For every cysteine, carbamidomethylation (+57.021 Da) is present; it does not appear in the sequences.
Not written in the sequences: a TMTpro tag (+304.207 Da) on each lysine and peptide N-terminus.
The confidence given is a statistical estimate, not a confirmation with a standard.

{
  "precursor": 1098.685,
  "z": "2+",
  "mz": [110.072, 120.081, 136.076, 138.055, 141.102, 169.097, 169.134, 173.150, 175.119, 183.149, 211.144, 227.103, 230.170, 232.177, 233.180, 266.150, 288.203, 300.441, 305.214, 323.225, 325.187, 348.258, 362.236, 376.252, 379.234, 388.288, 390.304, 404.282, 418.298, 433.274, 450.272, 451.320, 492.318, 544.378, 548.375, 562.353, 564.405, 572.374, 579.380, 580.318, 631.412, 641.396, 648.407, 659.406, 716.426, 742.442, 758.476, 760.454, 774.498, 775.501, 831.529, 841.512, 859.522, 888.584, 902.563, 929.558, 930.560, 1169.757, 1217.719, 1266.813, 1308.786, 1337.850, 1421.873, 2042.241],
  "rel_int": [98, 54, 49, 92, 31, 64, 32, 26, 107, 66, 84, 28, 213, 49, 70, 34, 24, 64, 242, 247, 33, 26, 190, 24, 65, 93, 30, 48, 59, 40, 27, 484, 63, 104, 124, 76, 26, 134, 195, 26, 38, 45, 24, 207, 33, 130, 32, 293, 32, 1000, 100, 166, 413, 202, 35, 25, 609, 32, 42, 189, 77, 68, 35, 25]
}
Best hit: GPLSTVAPAPLLPVQK
Reliability: 0.99
Alternatives: none
Formula: C90[13C]14H176N20[15N]4O26
Intensity explained: 75%
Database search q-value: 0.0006
Measured neutral mass: 2195.355 Da
Annotation: 141.102 internal AP-CO, 169.097 internal AP, 183.149 internal PL-CO, 211.144 internal PL, 266.150 internal PAP, 305.214 cleaved tag, 325.187 internal PVQ, 362.236 b1, 379.234 internal PAPL, 451.320 y1, 492.318 internal PAPLL, 544.378 a3, 562.353 y2-NH3, 572.374 b3, 579.380 y2, 631.412 a4, 641.396 b4-H2O, 648.407 internal PLLPVQ, 659.406 b4, 742.442 b5-H2O, 758.476 y4-NH3, 760.454 b5, 775.501 y4, 831.529 a6, 841.512 b6-H2O, 859.522 b6, 888.584 y5, 902.563 a7, 930.560 b7, 1169.757 y8, 1266.813 y9, 1308.786 b11, 1337.850 y10, 1421.873 b12

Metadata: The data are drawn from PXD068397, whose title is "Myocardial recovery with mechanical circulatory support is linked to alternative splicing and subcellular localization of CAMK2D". The sample was prepared from Homo sapiens. Heart tissue reduced/alkylated (TCEP, chloroacetamide), SP3 Lys-C/trypsin digestion, TiO2 then Fe-NTA phosphopeptide enrichment, TMTpro labelling, high-pH reversed-phase fractionation into 12 fractions, nanoLC C18 on Q Exactive HF-X, DDA top15 HCD. Cleavage enzyme: trypsin. Mass spectrometer used: Q Exactive HF-X. These are deconvoluted peaks, so an ion of higher charge, the precursor included, can appear at its 1+ m/z.